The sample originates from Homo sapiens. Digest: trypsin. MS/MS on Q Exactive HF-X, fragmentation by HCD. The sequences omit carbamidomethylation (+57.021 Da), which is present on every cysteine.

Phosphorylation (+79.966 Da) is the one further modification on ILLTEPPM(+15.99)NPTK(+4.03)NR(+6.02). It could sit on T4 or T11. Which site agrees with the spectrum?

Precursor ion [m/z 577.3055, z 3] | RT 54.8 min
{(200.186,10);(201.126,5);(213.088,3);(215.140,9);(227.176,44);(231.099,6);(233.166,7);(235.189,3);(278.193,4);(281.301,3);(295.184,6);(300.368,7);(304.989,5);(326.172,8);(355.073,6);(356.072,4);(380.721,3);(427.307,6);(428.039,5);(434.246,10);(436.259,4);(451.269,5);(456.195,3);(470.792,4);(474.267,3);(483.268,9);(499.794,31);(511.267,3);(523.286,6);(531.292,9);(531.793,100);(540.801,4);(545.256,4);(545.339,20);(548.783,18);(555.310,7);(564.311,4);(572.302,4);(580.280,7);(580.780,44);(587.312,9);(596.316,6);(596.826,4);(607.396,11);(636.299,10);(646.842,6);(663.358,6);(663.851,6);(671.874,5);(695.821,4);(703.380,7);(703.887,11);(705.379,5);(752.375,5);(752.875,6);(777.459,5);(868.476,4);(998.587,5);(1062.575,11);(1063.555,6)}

Position of the modification: T11. Written out: ILLTEPPM(+15.99)NPT(+79.97)K(+4.03)NR(+6.02). Ion(s) y9++ at 580.780 and y5 at 705.379: match for T11, no match for T4.

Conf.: very strong
Matched peaks: 295.184 = y2, 427.307 = y3, 705.379 = y5, 580.780 = y9++, 695.821 = y11++, 752.375 = y12++, 227.176 = b2, 607.396 = y5-H3PO4, 868.476 = y7-H3PO4, 483.268 = y8-H3PO4++, 1062.575 = y9-H3PO4, 531.793 = y9-H3PO4++, 548.783 = y9-CH4SO++, 596.316 = y10-H3PO4++, 636.299 = y10-H2O++, 646.842 = y11-H3PO4++, 703.380 = y12-H3PO4++, 213.088 = internal-TE-H2O, 215.140 = internal-LT, 231.099 = internal-TE, 456.195 = internal-PPM(+15.99)N, 703.887 = y12-H3PO4++ isotope, 752.875 = y12++ isotope